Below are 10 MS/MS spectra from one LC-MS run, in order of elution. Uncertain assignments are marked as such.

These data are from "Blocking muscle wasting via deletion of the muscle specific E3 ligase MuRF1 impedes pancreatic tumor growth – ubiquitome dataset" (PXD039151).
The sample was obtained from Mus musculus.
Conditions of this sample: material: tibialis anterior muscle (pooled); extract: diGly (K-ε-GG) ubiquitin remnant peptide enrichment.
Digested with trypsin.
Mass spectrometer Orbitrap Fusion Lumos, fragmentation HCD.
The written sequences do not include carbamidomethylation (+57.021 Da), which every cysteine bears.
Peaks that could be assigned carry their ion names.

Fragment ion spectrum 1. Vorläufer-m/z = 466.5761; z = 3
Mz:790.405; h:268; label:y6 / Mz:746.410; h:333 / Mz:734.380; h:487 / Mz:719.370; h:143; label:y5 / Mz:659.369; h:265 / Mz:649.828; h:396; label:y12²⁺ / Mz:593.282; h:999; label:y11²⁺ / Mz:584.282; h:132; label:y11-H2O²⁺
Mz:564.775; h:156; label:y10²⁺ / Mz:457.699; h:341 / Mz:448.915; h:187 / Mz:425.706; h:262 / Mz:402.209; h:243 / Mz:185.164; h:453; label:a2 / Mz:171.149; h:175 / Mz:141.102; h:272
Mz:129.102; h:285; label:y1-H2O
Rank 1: VLGSGGHASNK[+114.0429]EK
Confidence in the match: moderate
Lower-ranked matches: VLGSGGHASNKEK[+114.0429] - very low
The doubt is over which residue is modified.
Organism: Mus musculus

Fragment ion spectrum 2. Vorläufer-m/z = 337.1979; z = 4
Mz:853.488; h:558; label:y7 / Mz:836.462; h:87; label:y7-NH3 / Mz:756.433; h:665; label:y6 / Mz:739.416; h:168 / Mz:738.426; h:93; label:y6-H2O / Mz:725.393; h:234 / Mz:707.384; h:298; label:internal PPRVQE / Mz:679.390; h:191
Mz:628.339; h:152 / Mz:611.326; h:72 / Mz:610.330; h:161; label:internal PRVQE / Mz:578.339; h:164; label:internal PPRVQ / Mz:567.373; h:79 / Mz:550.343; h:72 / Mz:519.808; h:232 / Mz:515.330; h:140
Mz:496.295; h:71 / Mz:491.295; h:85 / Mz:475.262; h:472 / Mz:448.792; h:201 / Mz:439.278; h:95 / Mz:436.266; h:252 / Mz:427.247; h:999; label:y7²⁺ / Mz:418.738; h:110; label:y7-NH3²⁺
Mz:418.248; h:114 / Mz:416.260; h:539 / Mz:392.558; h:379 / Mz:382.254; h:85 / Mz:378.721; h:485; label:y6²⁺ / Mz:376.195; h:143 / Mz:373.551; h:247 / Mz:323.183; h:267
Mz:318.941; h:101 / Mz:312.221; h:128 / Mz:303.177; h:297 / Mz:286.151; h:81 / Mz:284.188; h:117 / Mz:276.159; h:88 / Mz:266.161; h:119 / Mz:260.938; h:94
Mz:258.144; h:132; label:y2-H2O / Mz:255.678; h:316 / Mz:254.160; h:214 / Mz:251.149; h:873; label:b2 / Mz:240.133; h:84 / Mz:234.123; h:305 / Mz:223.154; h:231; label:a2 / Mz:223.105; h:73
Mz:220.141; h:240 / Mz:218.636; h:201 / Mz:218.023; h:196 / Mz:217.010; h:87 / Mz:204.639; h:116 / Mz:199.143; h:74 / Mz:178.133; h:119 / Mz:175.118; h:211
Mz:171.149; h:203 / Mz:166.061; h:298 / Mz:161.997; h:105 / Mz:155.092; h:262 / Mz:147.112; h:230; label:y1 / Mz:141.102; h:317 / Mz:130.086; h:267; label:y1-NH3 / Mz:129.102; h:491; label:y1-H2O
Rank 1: LHK[+114.0429]PPRVQEK
Confidence in the match: very high
Lower-ranked matches: none found
Modifications: a diglycine remnant of ubiquitin on K3 | Intensity explained: 40% | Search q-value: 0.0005 | Organism: Mus musculus

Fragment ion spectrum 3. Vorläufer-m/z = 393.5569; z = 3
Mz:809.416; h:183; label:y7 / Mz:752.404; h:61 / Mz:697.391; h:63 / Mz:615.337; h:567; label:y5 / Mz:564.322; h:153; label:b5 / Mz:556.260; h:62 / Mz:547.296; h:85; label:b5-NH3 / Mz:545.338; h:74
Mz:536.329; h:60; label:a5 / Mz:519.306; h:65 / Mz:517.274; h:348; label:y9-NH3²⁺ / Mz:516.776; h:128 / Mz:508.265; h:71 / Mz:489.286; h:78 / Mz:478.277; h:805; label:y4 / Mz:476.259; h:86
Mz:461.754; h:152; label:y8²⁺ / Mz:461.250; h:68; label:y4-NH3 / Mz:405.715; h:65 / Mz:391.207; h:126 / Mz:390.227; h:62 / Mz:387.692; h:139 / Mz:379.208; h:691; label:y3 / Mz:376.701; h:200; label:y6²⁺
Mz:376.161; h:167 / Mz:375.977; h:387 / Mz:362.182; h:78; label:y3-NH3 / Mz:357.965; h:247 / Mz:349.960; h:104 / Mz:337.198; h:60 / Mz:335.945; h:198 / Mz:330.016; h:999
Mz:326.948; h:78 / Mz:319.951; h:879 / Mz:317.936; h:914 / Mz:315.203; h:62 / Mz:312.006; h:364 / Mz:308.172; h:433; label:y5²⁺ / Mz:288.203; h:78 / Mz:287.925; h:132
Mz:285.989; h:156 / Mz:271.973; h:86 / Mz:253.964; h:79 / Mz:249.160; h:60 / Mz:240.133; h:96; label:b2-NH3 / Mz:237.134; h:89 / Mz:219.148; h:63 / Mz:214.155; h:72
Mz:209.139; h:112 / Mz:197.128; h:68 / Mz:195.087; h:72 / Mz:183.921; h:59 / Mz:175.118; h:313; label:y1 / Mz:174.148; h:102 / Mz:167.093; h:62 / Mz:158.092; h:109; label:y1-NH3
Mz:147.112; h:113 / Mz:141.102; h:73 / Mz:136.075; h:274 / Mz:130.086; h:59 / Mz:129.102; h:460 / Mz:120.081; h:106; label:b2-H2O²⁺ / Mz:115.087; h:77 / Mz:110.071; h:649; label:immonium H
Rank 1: KQLGHHVGFR
Confidence in the match: very high
Lower-ranked matches: none found
Modifications: none | Intensity explained: 39% | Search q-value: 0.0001 | Organism: Mus musculus

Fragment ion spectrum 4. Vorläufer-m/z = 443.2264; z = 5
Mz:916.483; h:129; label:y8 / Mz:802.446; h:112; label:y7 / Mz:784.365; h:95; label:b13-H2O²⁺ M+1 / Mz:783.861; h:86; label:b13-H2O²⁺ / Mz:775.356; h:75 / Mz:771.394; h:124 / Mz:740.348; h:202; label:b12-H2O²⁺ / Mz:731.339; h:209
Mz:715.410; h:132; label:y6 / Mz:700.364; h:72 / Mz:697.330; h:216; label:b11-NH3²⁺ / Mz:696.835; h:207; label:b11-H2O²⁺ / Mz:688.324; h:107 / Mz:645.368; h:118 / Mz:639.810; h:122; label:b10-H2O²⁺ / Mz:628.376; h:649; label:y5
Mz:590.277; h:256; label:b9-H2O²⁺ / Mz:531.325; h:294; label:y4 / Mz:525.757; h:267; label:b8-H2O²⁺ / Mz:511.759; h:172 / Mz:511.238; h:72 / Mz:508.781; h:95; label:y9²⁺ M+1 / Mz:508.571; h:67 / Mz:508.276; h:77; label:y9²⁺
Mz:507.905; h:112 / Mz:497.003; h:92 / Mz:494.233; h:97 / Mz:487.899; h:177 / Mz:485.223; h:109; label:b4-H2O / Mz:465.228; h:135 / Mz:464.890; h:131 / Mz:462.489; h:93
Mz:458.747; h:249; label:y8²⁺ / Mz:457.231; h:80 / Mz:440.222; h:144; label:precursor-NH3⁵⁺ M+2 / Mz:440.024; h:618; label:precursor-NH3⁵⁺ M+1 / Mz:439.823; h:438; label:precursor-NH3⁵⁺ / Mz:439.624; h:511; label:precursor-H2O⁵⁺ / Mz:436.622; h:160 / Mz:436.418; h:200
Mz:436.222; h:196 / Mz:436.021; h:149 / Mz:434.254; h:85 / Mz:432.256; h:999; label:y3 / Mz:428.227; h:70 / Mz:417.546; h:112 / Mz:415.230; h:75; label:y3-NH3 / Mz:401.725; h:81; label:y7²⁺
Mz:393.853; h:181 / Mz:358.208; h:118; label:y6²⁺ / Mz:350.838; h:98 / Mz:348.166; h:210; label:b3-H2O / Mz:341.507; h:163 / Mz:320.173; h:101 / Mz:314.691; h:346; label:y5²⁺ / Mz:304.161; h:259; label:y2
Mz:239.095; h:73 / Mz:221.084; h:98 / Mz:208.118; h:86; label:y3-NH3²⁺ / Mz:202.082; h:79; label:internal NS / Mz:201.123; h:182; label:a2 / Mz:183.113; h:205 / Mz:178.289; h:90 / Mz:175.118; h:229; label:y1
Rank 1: EVHHKNWHEVNSSPVKER
Confidence in the match: very high
Lower-ranked matches: none found
Modifications: none | Intensity explained: 66% | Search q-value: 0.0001 | Organism: Mus musculus

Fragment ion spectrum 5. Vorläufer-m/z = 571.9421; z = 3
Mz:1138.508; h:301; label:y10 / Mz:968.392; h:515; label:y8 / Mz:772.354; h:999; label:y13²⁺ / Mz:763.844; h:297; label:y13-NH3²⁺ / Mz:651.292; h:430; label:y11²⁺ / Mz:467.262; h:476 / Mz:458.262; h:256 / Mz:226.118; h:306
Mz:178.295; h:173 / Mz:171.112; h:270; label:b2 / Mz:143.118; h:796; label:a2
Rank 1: AVNKYGISDECKSDK
Confidence in the match: high
Lower-ranked matches: none found
Modifications: only the fixed ones | Intensity explained: 75% | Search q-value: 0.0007 | Organism: Mus musculus

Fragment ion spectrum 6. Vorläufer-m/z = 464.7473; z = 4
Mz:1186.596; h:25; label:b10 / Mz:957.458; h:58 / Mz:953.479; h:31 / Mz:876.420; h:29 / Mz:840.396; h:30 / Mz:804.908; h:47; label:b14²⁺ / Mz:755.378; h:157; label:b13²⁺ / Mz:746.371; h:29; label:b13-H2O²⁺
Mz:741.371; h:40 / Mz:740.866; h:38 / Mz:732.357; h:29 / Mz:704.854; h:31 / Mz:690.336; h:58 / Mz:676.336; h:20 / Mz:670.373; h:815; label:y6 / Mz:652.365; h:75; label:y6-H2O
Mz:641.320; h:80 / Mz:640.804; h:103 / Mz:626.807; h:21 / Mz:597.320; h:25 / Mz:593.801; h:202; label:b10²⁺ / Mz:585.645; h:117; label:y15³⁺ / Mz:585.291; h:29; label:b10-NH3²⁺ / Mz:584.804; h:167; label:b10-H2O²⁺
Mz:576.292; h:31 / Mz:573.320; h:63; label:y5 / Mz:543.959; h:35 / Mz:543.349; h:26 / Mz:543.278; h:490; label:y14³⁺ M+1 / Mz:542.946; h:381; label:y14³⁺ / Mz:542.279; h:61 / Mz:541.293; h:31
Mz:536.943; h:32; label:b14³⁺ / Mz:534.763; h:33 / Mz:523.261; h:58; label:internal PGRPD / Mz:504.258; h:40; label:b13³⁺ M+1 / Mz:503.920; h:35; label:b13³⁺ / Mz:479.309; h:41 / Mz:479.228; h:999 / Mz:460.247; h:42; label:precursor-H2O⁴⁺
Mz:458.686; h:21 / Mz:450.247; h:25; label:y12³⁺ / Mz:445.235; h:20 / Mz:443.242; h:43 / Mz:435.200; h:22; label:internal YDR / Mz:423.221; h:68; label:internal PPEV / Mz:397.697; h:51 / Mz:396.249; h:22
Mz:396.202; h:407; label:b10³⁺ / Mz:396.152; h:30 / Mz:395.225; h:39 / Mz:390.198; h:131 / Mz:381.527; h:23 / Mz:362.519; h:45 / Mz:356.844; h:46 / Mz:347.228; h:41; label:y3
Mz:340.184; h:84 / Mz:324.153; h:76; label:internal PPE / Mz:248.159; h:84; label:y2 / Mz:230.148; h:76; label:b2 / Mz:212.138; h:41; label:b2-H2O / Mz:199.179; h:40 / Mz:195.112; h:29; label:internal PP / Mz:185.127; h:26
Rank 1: TKYDRPGRPDPPEVTK
Confidence in the match: high
Lower-ranked matches: none found
Modifications: none | Intensity explained: 60% | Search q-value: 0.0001 | Organism: Mus musculus

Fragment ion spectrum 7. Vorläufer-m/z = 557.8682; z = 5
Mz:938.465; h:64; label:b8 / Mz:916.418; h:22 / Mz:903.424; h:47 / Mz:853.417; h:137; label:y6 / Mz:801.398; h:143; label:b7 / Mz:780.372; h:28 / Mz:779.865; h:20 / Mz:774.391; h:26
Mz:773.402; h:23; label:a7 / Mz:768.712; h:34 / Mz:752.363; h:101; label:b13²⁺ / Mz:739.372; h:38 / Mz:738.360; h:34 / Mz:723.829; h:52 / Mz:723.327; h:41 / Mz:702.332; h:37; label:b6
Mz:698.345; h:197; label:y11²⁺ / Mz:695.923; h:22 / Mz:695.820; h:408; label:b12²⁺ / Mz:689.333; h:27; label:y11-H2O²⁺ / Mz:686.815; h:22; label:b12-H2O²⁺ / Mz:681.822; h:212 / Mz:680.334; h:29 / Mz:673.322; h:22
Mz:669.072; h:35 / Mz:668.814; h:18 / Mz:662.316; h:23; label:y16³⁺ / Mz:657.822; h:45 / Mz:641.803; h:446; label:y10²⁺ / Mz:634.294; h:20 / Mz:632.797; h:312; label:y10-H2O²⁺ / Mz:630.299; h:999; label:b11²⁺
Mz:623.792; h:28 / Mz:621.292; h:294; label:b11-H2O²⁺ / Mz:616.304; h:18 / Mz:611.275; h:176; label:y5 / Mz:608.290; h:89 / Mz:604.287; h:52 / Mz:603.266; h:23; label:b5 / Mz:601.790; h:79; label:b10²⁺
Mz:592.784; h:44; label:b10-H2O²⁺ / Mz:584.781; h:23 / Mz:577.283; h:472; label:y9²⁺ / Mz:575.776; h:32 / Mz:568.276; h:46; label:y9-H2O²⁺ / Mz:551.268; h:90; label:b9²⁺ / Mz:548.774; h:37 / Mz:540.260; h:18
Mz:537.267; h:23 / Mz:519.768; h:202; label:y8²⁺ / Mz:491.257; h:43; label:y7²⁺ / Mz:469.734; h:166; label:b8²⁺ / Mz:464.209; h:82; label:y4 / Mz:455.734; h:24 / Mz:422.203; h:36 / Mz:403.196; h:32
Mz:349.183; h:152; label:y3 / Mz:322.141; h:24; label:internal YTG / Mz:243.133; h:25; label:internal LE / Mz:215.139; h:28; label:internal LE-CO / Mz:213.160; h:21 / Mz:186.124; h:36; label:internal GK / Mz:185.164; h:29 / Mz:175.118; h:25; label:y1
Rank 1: RGQTCVVHYTGMLEDGKK[+114.0429]FDSSR
Confidence in the match: low
Lower-ranked matches: RGQTCVVHYTGMLEDGK[+114.0429]KFDSSR - low
The doubt is over which residue is modified.
Organism: Mus musculus

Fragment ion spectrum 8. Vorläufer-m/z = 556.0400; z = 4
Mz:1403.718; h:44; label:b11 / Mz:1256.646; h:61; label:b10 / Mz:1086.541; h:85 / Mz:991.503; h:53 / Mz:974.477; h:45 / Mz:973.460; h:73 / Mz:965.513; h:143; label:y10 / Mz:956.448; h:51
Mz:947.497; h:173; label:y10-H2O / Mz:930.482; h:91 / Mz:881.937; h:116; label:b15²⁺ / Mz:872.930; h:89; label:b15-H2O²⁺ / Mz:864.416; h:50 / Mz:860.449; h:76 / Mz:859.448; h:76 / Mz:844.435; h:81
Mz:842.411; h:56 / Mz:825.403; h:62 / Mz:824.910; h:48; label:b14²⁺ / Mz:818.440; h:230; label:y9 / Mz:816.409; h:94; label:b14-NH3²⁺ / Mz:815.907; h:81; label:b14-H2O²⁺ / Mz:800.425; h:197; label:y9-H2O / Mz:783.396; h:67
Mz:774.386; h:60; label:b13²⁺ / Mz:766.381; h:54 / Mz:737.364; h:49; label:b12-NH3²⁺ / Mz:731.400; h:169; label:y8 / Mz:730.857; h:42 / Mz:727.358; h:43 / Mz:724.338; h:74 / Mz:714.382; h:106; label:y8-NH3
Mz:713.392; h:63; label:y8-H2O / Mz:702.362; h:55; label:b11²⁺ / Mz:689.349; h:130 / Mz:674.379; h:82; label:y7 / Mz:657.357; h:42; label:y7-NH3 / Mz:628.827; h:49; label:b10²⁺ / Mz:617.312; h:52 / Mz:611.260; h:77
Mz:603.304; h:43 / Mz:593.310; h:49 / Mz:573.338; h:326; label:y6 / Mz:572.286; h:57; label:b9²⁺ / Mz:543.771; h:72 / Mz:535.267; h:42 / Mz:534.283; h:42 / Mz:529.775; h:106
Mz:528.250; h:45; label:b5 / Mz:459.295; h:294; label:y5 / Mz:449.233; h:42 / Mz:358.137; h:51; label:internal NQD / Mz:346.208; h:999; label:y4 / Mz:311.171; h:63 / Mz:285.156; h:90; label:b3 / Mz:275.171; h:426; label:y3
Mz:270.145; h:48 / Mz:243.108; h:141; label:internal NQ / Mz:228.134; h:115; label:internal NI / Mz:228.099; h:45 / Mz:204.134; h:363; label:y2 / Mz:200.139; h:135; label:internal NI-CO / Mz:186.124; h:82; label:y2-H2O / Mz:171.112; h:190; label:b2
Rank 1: AVNQDK[+114.0429]KNMLFSGTNIAAGK
Confidence in the match: low
Lower-ranked matches: AVNQDKK[+114.0429]NMLFSGTNIAAGK - low
The doubt is over which residue is modified.

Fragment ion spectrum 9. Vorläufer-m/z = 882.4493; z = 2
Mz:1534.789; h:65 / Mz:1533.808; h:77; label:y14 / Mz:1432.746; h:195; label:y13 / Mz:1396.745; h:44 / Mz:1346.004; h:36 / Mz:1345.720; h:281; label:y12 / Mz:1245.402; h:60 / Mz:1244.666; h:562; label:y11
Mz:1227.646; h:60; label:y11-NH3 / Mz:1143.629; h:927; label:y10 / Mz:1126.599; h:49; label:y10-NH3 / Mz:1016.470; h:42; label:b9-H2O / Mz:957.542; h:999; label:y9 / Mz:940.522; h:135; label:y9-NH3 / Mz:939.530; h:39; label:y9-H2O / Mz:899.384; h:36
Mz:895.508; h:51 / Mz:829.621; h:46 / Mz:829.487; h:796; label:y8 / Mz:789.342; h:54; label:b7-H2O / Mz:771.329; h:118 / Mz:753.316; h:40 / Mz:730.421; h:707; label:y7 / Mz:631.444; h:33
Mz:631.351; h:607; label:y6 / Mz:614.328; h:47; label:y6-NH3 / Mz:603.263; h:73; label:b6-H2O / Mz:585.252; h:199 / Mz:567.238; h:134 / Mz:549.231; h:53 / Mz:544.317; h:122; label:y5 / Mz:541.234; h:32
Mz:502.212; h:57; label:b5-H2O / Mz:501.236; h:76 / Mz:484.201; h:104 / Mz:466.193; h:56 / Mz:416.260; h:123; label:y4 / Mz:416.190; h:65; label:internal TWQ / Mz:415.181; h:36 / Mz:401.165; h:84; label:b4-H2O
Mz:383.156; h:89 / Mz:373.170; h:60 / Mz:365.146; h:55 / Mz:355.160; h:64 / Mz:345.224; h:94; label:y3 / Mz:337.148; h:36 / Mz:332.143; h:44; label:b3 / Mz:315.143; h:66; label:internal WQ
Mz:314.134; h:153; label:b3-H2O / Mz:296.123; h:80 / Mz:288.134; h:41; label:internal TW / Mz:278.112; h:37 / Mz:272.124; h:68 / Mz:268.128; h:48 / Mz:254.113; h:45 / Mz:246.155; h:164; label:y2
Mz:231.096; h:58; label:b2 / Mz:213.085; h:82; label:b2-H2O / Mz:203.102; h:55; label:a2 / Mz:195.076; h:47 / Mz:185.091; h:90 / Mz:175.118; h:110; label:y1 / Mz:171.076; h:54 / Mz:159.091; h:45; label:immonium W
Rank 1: ETTSTTWQVVSQAVAR
Confidence in the match: very high
Lower-ranked matches: none found
Modifications: none | Intensity explained: 78% | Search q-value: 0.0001 | Organism: Mus musculus

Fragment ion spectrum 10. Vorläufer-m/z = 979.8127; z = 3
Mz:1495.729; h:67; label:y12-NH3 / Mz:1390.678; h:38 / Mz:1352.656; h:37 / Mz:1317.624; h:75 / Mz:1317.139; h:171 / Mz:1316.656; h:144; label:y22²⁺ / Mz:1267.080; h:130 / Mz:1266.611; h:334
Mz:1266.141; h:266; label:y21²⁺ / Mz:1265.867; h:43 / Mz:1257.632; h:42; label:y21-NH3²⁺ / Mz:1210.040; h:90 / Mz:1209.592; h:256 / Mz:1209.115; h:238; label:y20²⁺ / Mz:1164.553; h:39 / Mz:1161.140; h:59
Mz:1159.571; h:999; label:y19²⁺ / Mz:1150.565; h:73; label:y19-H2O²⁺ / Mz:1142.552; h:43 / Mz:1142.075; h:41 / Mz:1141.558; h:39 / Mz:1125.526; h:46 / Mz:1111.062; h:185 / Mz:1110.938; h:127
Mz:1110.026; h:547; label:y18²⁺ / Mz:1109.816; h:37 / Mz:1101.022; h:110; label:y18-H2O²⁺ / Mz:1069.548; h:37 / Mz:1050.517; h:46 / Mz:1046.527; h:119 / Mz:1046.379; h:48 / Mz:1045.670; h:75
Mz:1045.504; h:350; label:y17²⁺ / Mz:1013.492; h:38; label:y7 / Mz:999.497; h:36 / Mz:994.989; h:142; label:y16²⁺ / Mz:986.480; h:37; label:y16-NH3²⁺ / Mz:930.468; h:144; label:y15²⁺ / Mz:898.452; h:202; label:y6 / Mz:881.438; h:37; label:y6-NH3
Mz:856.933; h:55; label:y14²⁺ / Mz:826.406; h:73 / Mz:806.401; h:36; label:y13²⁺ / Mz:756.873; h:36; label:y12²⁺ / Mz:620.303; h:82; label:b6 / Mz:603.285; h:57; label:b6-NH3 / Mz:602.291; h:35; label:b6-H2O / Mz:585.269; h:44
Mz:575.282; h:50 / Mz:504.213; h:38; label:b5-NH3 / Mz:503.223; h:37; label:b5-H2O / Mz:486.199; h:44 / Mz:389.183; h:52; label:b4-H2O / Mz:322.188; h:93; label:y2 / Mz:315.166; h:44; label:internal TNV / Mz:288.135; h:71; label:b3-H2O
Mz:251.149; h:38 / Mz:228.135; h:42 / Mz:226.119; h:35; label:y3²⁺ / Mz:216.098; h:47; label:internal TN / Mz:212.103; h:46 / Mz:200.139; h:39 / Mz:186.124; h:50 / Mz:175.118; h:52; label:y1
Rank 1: ASFTNVVETEFTVTGLVEDQRYEFR
Confidence in the match: very high
Lower-ranked matches: none found
Modifications: none | Intensity explained: 62% | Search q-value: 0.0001 | Organism: Mus musculus